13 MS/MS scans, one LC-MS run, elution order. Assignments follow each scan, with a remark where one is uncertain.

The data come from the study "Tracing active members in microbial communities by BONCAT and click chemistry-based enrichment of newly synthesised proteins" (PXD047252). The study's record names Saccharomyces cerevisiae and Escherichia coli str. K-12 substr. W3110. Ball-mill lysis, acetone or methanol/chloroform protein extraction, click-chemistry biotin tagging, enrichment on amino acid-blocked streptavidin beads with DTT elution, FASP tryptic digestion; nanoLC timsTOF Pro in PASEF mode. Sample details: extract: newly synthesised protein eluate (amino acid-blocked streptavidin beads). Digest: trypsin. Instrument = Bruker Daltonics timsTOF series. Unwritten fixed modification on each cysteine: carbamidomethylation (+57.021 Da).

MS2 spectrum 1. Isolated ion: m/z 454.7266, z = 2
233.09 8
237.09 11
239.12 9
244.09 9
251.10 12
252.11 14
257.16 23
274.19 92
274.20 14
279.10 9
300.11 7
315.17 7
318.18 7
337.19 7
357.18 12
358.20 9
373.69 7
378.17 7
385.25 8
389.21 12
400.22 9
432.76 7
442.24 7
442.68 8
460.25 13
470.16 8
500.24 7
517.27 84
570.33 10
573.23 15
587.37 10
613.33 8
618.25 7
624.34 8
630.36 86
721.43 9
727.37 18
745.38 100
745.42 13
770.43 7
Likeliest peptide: YDLGADVR - 99%
Elemental formula: C39H61N11O14 | Calculated monoisotopic mass: 907.4399 Da | Bonds covered: 6 of 7 | Observed mass: 907.439 Da
Fragment assignments:
274.19 → y2
389.21 → y3
460.25 → y4
517.27 → y5
630.36 → y6
745.38 → y7
279.10 → b2
257.16 → y2-NH3
442.24 → y4-H2O
613.33 → y6-NH3
727.37 → y7-H2O
251.10 → a2
244.09 → internal-GAD

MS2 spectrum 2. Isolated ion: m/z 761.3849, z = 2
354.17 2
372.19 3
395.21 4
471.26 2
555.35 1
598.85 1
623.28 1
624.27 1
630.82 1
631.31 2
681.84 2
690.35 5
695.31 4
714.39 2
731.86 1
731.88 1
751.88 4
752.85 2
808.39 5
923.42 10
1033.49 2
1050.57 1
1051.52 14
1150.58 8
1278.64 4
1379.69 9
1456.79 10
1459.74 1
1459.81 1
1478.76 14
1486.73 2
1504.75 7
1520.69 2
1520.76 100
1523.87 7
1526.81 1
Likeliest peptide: (+43.01)-VTQVKDLANDGYR - 85% or something else - 15%
Elemental formula: C64H104N20O23 | Calculated monoisotopic mass: 1520.7583 Da | Bonds covered: 9 of 12 | Observed mass: 1520.755 Da
Fragment assignments:
395.21 → y3
624.27 → y5
695.31 → y6
808.39 → y7
923.42 → y8
1051.52 → y9
1150.58 → y10
1278.64 → y11
1379.69 → y12
690.35 → y12^2
372.19 → b3
471.26 → b4
714.39 → b6
1033.49 → y9-H2O
630.82 → y11-H2O^2
631.31 → y11-NH3^2
681.84 → y12-NH3^2
354.17 → b3-H2O

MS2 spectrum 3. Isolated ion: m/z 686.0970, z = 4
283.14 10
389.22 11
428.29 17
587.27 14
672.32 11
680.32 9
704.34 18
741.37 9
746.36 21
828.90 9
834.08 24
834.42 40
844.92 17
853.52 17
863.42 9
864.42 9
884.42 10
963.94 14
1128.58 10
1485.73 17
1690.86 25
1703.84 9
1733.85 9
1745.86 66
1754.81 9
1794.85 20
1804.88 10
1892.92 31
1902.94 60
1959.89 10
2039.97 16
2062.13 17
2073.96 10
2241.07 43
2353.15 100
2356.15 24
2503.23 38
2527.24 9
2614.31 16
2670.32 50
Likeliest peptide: AGLFIEAHPDPEHAKCDGPSALPLAK - 90%
Elemental formula: C122H189N33O37S | Calculated monoisotopic mass: 2740.3643 Da | Bonds covered: 11 of 25 | Observed mass: 2740.359 Da
Fragment assignments:
428.29 → y4
853.52 → y9
1128.58 → y11
1690.86 → y16
1902.94 → y18
2039.97 → y19
704.34 → y20^3
2353.15 → y22
834.08 → y23^3
2670.32 → y25
389.22 → b4
1485.73 → b14
834.42 → y23^3 13C

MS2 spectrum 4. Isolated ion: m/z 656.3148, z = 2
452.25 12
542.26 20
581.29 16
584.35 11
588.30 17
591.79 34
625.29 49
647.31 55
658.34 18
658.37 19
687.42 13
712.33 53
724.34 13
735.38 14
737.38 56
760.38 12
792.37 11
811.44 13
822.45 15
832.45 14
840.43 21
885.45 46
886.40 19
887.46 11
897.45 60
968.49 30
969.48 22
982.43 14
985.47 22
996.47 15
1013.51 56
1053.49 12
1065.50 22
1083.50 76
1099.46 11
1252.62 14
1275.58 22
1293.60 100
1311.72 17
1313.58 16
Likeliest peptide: EVDAGKMEGTFK - 99%
Elemental formula: C56H90N14O20S | Calculated monoisotopic mass: 1310.6177 Da | Bonds covered: 8 of 11 | Observed mass: 1310.615 Da
Fragment assignments:
452.25 → y4
581.29 → y5
712.33 → y6
840.43 → y7
897.45 → y8
968.49 → y9
1083.50 → y10
542.26 → y10^2
591.79 → y11^2
1065.50 → y10-H2O
647.31 → precursor-H2O^2

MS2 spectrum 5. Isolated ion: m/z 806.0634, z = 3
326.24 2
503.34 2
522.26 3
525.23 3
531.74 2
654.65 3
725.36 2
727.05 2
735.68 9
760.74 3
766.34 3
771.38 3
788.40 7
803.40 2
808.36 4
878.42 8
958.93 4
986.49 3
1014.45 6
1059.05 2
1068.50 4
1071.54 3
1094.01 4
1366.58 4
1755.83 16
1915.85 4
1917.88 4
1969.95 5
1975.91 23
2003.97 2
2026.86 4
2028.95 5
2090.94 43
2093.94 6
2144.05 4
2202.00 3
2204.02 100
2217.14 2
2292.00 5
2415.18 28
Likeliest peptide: VILDGYGYREEQQDNAIFSAK - 60% or something else - 40%
Observed mass: 2415.168 Da
Fragment assignments:
1755.83 → y15
878.42 → y15^2
1975.91 → y17
2090.94 → y18
2204.02 → y19
326.24 → b3
1094.01 → y19-NH3^2

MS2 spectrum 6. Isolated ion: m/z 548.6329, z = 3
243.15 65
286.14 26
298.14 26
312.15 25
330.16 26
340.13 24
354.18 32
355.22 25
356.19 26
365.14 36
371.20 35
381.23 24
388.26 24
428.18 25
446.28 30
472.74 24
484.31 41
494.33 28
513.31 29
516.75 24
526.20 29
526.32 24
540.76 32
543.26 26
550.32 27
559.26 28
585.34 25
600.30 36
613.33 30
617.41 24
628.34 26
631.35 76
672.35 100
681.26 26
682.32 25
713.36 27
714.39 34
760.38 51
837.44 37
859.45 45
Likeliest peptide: ASEISALIVEEGGKIQ - 90%
Elemental formula: C71H122N18O26 | Calculated monoisotopic mass: 1642.8778 Da | Bonds covered: 6 of 15 | Observed mass: 1642.877 Da
Fragment assignments:
388.26 → y3
631.35 → y6
760.38 → y7
859.45 → y8
559.26 → b6
672.35 → b7
613.33 → y6-H2O
312.15 → internal-SEI-H2O
330.16 → internal-SEI

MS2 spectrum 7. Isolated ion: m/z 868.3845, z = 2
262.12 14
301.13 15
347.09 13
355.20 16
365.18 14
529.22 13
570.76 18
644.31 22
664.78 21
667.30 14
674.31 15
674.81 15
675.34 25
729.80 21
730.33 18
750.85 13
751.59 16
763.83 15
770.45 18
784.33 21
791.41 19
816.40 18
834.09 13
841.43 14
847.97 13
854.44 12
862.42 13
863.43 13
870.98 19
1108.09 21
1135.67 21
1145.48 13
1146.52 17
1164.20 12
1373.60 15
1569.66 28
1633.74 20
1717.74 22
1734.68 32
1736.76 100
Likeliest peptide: GIMEGEYDHLPEQAF - 60% or something else - 40%
Observed mass: 1734.754 Da
Fragment assignments:
365.18 → y3
841.43 → y7
1145.48 → b10

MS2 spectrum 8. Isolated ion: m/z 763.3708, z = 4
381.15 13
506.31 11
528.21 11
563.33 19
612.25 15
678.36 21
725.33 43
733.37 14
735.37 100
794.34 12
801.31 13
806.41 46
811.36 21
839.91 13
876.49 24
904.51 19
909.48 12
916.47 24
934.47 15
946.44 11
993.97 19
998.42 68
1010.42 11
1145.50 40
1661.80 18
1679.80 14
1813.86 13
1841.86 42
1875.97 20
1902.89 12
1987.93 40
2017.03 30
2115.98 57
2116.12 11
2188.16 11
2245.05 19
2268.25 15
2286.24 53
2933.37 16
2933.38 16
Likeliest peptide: VDEIATDVDKTPHAWYFQQAGN(+0.98)GIFAR - 90%
Elemental formula: C138H200N36O43 | Calculated monoisotopic mass: 3049.4570 Da | Bonds covered: 8 of 26 | Observed mass: 3049.454 Da
Fragment assignments:
506.31 → y4
563.33 → y5
678.36 → y6
735.37 → y7
806.41 → y8
934.47 → y9
839.91 → b15^2
1841.86 → b16
2245.05 → b19
2933.38 → y26-H2O
1661.80 → b15-NH3
1813.86 → a16

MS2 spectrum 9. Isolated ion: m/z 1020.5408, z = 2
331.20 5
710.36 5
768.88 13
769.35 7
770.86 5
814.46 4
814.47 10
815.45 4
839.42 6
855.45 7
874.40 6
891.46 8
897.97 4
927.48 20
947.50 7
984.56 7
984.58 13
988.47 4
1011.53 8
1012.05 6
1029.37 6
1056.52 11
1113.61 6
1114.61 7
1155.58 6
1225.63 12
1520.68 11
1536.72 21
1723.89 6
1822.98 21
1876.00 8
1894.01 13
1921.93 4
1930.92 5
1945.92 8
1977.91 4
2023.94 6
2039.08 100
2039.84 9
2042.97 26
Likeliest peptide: GKTDLISVAVEPTDSPVIAQ - 90%
Elemental formula: C89H150N22O32 | Calculated monoisotopic mass: 2039.0787 Da | Bonds covered: 7 of 19 | Observed mass: 2039.067 Da
Fragment assignments:
331.20 → y3
927.48 → y9
1056.52 → y10
1155.58 → y11
814.46 → b8
984.58 → b10
1113.61 → b11
855.45 → b17^2
1822.98 → b18
1894.01 → b19
947.50 → b19^2
1876.00 → b19-H2O
1011.53 → precursor-H2O^2
1012.05 → precursor-NH3^2
1114.61 → b11 13C

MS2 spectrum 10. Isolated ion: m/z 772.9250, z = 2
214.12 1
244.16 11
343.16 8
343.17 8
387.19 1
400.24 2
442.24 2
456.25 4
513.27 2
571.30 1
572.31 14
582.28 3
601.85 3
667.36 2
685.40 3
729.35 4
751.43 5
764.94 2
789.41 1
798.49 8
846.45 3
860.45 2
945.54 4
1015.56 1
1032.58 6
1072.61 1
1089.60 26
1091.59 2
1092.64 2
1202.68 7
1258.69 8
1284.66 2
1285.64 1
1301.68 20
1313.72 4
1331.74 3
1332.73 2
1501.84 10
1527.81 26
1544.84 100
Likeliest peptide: (+43.01)-AVEIGSFLLGRDPK - 80% or something else - 20%
Observed mass: 1543.835 Da
Fragment assignments:
244.16 → y2
572.31 → y5
685.40 → y6
798.49 → y7
945.54 → y8
1032.58 → y9
1089.60 → y10
1202.68 → y11
601.85 → y11^2
1331.74 → y12
214.12 → b2
343.16 → b3
456.25 → b4
513.27 → b5
860.45 → b8
1301.68 → b12
1015.56 → y9-NH3
1313.72 → y12-H2O
582.28 → b6-H2O
729.35 → b7-H2O
1284.66 → b12-NH3
1544.84 → precursor
387.19 → internal-EIGS
442.24 → internal-LGRD

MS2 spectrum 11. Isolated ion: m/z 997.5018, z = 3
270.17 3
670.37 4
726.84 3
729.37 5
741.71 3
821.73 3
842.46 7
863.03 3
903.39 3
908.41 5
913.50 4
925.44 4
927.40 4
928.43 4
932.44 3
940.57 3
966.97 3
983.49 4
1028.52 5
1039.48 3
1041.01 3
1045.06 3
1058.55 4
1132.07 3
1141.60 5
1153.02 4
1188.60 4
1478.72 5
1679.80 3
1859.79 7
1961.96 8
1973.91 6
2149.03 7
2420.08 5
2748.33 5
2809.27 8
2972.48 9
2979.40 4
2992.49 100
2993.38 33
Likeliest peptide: SVSEGHPDKIADQISDAVLDAILEQDPK - 60% or something else - 40%
Observed mass: 2989.484 Da
Fragment assignments:
729.37 → y6
842.46 → y7
913.50 → y8
1028.52 → y9
1141.60 → y10
1679.80 → b16
925.44 → b18^2
1039.48 → b20^2
2149.03 → b21
1188.60 → y22-H2O^2

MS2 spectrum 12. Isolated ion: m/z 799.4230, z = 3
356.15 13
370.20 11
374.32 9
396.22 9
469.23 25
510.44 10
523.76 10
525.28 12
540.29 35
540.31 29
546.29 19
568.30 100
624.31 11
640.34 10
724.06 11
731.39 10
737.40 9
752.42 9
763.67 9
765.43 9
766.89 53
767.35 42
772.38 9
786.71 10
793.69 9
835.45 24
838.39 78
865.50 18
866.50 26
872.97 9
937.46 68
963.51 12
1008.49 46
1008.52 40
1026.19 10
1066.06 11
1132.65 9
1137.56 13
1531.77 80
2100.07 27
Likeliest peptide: ALIPEELVPAVQQAVAEQYEAK - 90%
Elemental formula: C108H174N26O35 | Calculated monoisotopic mass: 2395.2635 Da | Bonds covered: 6 of 21 | Observed mass: 2395.247 Da
Fragment assignments:
767.35 → y6
838.39 → y7
937.46 → y8
469.23 → y8^2
1008.49 → y9
1531.77 → y14
865.50 → b8
1132.65 → b11
568.30 → internal-PEELV

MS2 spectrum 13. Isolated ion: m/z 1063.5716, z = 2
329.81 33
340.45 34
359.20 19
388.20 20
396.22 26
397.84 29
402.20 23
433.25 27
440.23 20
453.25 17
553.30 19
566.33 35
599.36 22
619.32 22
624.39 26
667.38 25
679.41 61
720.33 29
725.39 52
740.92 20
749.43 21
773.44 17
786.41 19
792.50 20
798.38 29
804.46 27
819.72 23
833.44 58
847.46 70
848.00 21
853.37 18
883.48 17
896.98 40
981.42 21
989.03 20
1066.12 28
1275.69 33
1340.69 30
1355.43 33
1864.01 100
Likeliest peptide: GQVPALLLDDGTLLTEGVAIM - 90%
Elemental formula: C94H160N22O31S | Calculated monoisotopic mass: 2125.1341 Da | Bonds covered: 8 of 20 | Observed mass: 2125.129 Da
Fragment assignments:
433.25 → y4
619.32 → y6
833.44 → y8
453.25 → b5
566.33 → b6
679.41 → b7
792.50 → b8
1864.01 → b19
1275.69 → b13-H2O